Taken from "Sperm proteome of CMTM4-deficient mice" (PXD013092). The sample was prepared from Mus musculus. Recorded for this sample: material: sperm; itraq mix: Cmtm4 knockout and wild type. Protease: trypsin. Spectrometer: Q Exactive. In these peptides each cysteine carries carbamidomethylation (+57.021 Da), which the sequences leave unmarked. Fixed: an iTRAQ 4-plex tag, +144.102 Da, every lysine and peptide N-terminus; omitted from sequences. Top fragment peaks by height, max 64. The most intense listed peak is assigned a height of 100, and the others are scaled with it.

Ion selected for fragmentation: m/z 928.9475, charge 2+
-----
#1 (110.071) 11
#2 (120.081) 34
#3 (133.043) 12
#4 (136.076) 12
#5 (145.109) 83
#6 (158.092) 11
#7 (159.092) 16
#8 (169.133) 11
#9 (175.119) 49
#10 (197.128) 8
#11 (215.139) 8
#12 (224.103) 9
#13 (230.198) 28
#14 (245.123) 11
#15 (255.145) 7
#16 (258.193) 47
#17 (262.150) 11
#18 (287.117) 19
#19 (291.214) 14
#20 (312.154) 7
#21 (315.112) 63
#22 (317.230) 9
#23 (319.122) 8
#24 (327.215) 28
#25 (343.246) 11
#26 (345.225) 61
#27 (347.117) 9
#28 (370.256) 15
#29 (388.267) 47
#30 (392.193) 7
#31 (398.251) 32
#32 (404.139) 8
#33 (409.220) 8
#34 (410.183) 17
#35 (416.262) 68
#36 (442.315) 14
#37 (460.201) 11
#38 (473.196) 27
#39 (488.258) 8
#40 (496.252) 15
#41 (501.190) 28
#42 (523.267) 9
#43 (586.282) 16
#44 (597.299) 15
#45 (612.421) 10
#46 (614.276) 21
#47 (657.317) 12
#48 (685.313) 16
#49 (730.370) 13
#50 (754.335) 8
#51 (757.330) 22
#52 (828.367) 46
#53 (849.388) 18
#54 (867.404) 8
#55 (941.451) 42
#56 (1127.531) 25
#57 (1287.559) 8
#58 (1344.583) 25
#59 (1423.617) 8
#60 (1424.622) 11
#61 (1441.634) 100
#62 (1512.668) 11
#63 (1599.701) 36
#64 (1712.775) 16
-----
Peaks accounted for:
mz,ion
120.081,F immonium
133.043,C(cam) immonium
145.109,whole tag
158.092,y1-NH3
159.092,W immonium
175.119,y1
230.198,a1
245.123,y2-NH3
258.193,b1
262.150,y2
315.112,int. PGC
317.230,a2
319.122,int. CW-CO
327.215,b2-H2O
345.225,b2
347.117,int. CW
388.267,a3
392.193,y3-NH3
398.251,b3-H2O
404.139,int. GCW
409.220,y3
416.262,b3
460.201,int. CWL
496.252,y4
501.190,int. PGCW
597.299,y5
614.276,int. PGCWL
685.313,int. PGCWLA
730.370,b6
757.330,y6
828.367,y7
941.451,y8
1127.531,y9
1287.559,y10
1344.583,y11
1423.617,y12-H2O
1424.622,y12-H2O M+1
1441.634,y12
1512.668,y13
1599.701,y14
Peptide call: LSAPGCWLACTSFSR [near certain, 99%]
Organism: Mus musculus | Observed mass: 1855.880 Da | Order taken from the database: none